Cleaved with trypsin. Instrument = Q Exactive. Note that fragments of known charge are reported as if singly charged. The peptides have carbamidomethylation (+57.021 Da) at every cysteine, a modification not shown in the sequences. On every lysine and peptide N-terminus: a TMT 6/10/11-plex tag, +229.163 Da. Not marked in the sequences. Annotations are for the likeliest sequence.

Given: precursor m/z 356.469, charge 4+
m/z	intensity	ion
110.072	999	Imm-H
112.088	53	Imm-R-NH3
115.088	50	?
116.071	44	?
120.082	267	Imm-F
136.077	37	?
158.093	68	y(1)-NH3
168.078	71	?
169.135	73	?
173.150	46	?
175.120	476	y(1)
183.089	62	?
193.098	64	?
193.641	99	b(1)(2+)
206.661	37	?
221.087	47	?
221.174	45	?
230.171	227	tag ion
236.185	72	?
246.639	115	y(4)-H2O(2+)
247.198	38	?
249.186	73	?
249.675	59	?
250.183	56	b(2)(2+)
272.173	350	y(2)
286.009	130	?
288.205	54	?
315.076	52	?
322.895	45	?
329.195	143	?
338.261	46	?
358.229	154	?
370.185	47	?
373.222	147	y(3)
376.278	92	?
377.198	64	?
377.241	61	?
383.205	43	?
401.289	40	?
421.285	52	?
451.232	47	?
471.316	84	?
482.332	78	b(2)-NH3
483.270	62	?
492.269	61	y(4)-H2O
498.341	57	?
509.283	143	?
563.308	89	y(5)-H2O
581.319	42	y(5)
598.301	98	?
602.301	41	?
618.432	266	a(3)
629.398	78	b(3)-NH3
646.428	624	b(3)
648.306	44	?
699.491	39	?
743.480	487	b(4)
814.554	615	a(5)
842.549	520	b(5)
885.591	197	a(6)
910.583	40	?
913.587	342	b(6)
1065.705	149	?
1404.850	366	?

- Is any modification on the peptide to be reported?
  None.

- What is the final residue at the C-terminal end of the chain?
  R, that is, arginine.

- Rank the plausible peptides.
  RLFPVAHTPR, 99%